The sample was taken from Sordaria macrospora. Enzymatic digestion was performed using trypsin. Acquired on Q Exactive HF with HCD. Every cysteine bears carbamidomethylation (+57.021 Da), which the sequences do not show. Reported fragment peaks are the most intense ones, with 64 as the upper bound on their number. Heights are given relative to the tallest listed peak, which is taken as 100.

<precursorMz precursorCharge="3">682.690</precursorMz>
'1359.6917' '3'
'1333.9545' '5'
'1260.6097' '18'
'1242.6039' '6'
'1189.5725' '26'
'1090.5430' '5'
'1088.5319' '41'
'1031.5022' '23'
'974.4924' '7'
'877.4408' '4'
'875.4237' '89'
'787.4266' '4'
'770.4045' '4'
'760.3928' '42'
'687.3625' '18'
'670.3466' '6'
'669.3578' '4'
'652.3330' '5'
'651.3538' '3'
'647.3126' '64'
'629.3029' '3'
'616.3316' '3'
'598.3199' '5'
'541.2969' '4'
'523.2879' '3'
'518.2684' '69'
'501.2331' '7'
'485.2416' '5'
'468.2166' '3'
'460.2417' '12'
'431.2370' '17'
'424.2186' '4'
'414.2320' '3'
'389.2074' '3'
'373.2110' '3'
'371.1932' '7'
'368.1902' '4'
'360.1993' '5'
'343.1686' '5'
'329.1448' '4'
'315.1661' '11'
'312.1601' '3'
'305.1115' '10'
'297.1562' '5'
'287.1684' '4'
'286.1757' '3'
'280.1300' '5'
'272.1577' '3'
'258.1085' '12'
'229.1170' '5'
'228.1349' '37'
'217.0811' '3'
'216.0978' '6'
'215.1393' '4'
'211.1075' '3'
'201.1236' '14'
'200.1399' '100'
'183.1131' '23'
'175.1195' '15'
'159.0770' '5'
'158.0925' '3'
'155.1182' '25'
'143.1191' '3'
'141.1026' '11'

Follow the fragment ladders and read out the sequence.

Precursor neutral mass is 2045.048 Da (m/z 682.690, charge state 3+).

y series, C-terminal end first, starting from the mass of water plus a proton (19.018):
y1 175.1195: +156.1017 = R
y3 360.1993: +185.0798 = a gap (could be A + N, or G + Q, in either order)
y4 431.2370: +71.0377 = A
y5 518.2684: +87.0314 = S
y6 647.3126: +129.0442 = E
y7 760.3928: +113.0802 = L/I
y8 875.4237: +115.0309 = D
y9 974.4924: +99.0687 = V
y10 1031.5022: +57.0098 = G
y11 1088.5319: +57.0297 = G
y12 1189.5725: +101.0406 = T
y13 1260.6097: +71.0372 = A
y14 1359.6917: +99.0820 = V
From the last y ion to the whole peptide (MH+): 686.36 = a gap of unknown composition

b series, read from the N-terminus, beginning at a proton (1.007):
b2 228.1349: +227.1276 = a gap (could be A + R, or L/I + N, or Q + V, in either order)
b3 315.1661: +87.0312 = S
b? 616.3316: +301.1655 = a gap of unknown composition
b? 687.3625: +71.0309 = A

So far the sequence reads [gap 227.1276]S[gap 301.1655]AVATGGVDLESA[gap 185.0798]R, with masses in place of the unread parts. L is written for L/I.

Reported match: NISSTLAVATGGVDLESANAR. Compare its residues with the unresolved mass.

NI accounts for the 227.1276 gap (calc. 227.127).
STL accounts for the 301.1655 gap (calc. 301.164).
NA accounts for the 185.0798 gap (calc. 185.080).
The peptide's calculated mass is 2045.039 Da.

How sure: almost certain, 99%
Peak labels: y(1) at 175.1195 | y(3) at 360.1993 | y(4) at 431.2370 | y(5) at 518.2684 | y(6) at 647.3126 | y(7) at 760.3928 | y(8) at 875.4237 | y(9) at 974.4924 | y(10) at 1031.5022 | y(11) at 1088.5319 | y(12) at 1189.5725 | y(13) at 1260.6097 | y(14) at 1359.6917 | b(2) at 228.1349 | b(3) at 315.1661 | b(6) at 616.3316 | b(7) at 687.3625 | y(1)-NH3 at 158.0925 | y(3)-NH3 at 343.1686 | y(6)-H2O at 629.3029 | y(13)-H2O at 1242.6039 | b(2)-NH3 at 211.1075 | b(3)-H2O at 297.1562 | b(5)-H2O at 485.2416 | b(6)-H2O at 598.3199 | b(7)-H2O at 669.3578 | b(7)-NH3 at 670.3466 | a(2) at 200.1399 | a(3) at 287.1684 | int TG at 159.0770 | int IS-H2O at 183.1131 | int IS at 201.1236 | int TL at 215.1393 | int TGG at 216.0978 | int ES at 217.0811 | int DL at 229.1170 | int TLA at 286.1757 | int GGVD at 329.1448 | int STLA at 373.2110